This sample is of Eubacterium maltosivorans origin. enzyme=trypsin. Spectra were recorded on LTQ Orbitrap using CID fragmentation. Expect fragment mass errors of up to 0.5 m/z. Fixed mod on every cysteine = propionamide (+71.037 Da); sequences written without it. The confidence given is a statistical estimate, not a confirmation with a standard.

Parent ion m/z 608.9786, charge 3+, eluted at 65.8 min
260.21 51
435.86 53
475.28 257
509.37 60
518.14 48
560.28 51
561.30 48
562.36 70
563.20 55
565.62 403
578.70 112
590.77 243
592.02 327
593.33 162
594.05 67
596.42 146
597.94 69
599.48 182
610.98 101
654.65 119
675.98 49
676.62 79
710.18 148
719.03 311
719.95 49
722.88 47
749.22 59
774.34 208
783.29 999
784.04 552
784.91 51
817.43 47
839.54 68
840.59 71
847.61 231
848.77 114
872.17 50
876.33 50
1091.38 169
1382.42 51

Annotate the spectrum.
475.28 y(4)
610.98 y(10)(2+)
654.65 y(11)(2+)
719.03 y(12)(2+)
847.61 y(14)(2+)
565.62 y(14)(3+)
518.14 b(4)
675.98 b(11)(2+)
710.18 y(12)-18(2+) or y(12)-17(2+)
774.34 b(13)-18(2+) or y(13)-18(2+)
783.29 b(13)(2+) or y(13)(2+)

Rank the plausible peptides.
MKEESFDRVIDTNLK
Certainty: 99%